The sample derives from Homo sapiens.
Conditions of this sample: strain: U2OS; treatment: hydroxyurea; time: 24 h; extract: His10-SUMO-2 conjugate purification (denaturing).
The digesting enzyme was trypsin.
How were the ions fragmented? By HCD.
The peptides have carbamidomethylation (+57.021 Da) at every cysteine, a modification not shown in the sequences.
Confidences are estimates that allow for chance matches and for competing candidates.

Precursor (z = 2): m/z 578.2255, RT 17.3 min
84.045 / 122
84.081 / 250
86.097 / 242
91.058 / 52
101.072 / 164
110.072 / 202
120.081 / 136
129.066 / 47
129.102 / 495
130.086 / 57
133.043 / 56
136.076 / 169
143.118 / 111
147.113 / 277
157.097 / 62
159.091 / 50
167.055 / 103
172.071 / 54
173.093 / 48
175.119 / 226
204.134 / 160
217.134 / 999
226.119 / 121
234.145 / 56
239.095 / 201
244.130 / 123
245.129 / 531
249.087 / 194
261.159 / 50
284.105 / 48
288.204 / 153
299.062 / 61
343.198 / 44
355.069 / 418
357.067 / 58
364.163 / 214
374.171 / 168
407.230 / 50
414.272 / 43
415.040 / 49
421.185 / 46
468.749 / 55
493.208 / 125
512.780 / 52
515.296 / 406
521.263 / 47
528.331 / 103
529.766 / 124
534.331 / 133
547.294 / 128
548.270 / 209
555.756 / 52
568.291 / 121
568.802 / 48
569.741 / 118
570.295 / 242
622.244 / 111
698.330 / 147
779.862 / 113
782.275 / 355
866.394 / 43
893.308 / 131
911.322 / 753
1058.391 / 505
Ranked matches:
#1 PFECEECGK: 75%
#2 PFQ[Deamidated]CEECGK: 15%
Ions assigned, taking the likeliest candidate: 147.113 is y1, 204.134 is y2, 364.163 is y3, 493.208 is y4, 622.244 is y5, 782.275 is y6, 911.322 is y7, 1058.391 is y8, 245.129 is b2, 374.171 is b3, 129.102 is y1-H2O, 130.086 is y1-NH3, 893.308 is y7-H2O, 217.134 is a2, 84.045 is Imm-E-H2O, 84.081 is Imm-K-NH3, 120.081 is Imm-F, 133.043 is Imm-C(cam)